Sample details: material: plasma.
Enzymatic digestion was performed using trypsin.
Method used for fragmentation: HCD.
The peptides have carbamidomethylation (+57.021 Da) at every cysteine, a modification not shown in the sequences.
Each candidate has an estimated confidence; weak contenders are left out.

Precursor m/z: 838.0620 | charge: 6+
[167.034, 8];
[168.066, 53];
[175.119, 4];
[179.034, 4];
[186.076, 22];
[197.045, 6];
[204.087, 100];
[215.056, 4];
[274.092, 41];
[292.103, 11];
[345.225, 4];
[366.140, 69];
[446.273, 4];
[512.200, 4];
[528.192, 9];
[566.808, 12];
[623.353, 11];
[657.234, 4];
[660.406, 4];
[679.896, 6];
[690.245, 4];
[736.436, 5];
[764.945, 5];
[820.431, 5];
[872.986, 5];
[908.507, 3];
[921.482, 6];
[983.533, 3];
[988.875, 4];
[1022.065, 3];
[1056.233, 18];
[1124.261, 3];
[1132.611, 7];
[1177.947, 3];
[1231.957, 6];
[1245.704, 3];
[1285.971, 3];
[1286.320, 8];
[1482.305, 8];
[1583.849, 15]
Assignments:
175.119	y1
345.225	y3
446.273	y4
660.406	y6
820.431	y7
921.482	y8
1132.611	b10
566.808	b10^2
1245.704	b11
623.353	b11^2
679.896	b12^2
736.436	b13^2
764.945	b14^2
872.986	b16^2
908.507	b17^2
1022.065	b19^2
168.066	HexNAc-2H2O oxonium
186.076	HexNAc-H2O oxonium
204.087	HexNAc oxonium
274.092	NeuAc-H2O oxonium
292.103	NeuAc oxonium
366.140	HexHexNAc oxonium
512.200	HexHexNAcFuc oxonium
528.192	Hex2HexNAc oxonium
657.234	HexHexNAcNeuAc oxonium
1056.233	Y1^3
1177.947	Y3^3
1231.957	Y4^3
1285.971	Y5^3
1482.305	Y0^2
1583.849	Y1^2
Rank 1: LSLHRPALEDLLLGSEAN(+2059.73)LTCTLTGLR
Probability: 0.90
Precursor mass error: +0.5 ppm
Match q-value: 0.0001
Measured neutral mass: 5022.328 Da